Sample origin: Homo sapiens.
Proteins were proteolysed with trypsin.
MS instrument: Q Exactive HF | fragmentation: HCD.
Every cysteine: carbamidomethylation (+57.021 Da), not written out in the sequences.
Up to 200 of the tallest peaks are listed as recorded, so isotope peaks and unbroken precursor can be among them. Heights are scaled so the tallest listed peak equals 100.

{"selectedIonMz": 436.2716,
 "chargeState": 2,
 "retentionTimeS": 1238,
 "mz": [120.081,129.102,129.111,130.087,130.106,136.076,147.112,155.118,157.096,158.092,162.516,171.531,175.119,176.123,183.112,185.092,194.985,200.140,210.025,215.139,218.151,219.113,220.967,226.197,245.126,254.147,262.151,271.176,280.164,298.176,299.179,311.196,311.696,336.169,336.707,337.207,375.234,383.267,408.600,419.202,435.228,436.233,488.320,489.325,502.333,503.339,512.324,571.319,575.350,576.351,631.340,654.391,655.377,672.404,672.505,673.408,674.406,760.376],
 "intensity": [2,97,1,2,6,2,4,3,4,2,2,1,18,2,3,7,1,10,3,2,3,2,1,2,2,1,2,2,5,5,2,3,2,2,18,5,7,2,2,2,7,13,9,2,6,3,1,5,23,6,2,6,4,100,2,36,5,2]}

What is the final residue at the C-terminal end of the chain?
R, arginine.

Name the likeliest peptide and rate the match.
AKPSLLSR [near certain]

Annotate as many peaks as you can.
[(157.096, "internal PS-28"), (158.092, "y1-17"), (175.119, "y1"), (176.123, "y1 13C"), (183.112, "b2-17"), (185.092, "internal PS"), (200.140, "b2"), (245.126, "y2-17"), (262.151, "y2"), (280.164, "b3-17"), (298.176, "internal PSL"), (299.179, "internal PSL 13C"), (336.707, "y6^2"), (337.207, "y6^2 13C"), (375.234, "y3"), (488.320, "y4"), (489.325, "y4 13C"), (575.350, "y5"), (576.351, "y5 13C"), (654.391, "y6-18"), (655.377, "y6-17"), (672.404, "y6"), (673.408, "y6 13C"), (674.406, "y6 13C2")]

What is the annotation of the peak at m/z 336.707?
m/z 336.707 corresponds to y6^2, i.e. the last 6 residues (PSLLSR), charge 2+.

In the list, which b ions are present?
b2.